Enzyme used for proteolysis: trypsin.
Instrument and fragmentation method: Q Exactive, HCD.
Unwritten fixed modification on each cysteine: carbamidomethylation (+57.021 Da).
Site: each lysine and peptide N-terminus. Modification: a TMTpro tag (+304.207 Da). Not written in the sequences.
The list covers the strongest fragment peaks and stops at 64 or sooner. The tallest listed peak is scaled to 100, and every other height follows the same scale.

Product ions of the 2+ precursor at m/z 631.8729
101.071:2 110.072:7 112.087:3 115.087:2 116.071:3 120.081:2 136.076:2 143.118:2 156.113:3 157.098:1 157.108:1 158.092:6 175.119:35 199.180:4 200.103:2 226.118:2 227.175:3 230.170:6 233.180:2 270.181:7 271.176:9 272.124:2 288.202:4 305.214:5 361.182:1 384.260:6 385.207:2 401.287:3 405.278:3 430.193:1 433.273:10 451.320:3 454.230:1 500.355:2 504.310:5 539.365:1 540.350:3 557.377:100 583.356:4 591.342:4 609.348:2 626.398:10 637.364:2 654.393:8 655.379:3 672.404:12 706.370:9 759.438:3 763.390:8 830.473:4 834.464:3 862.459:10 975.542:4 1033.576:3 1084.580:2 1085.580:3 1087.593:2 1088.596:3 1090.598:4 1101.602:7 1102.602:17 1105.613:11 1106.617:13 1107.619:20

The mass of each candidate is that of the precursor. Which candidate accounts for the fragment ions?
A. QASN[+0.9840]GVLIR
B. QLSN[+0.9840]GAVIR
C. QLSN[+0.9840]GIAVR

Candidate A. b and y ions matched in the spectrum: 15 for A, 5 for B and 3 for C.

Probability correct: 99%
Interpreted peaks:
101.071: immonium Q
112.087: immonium R-NH3
157.098: GV internal
157.108: y1-H2O
158.092: y1-NH3
175.119: y1
199.180: LI-CO internal
227.175: LI internal
270.181: GVL internal
271.176: y2-NH3
272.124: N[+0.9840]GV internal
288.202: y2
305.214: cleaved tag
384.260: y3-NH3
385.207: N[+0.9840]GVL internal
401.287: y3
405.278: a1
433.273: b1
500.355: y4
504.310: b2
540.350: y5-NH3
557.377: y5
591.342: b3
655.379: y6-NH3
672.404: y6
706.370: b4
759.438: y7
763.390: b5
830.473: y8
834.464: a6
862.459: b6
975.542: b7